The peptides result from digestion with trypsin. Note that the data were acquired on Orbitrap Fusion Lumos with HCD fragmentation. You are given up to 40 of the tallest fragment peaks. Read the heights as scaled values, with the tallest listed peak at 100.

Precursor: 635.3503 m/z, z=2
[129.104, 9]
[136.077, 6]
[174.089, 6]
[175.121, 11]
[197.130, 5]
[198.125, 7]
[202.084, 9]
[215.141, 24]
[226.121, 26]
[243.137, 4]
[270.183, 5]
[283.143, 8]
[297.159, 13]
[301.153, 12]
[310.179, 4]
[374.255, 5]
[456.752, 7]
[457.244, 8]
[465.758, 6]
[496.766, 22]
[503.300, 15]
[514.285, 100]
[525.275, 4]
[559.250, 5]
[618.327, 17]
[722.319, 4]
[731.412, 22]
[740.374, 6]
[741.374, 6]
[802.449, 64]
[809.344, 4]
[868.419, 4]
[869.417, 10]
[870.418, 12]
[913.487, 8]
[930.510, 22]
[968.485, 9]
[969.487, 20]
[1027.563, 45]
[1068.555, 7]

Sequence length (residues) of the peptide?
Residues: 11.

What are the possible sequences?
ELPQALDEAKR
How sure: secure, 99%
Not ruled out: none close

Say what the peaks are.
{"175.12": "y(1)", "198.13": "internal PQ-28", "215.14": "a(2)", "226.12": "internal PQ", "243.14": "b(2)", "297.16": "internal PQA", "301.15": "y(5)-17(2+)", "374.26": "y(3)", "456.75": "y(8)-18(2+)", "457.24": "y(8)-17(2+)", "465.76": "y(8)(2+)", "503.30": "y(4)", "514.29": "y(9)(2+)", "525.28": "internal PQALD", "618.33": "y(5)", "731.41": "y(6)", "802.45": "y(7)", "913.49": "y(8)-17", "930.51": "y(8)", "1027.56": "y(9)"}

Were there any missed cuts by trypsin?
1 left uncut: after K10.

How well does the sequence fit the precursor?
+10.7 ppm, based on a calculated m/z of 635.3435.

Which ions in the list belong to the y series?
y1, y3, y4, y5, y6, y7, y8 and y9.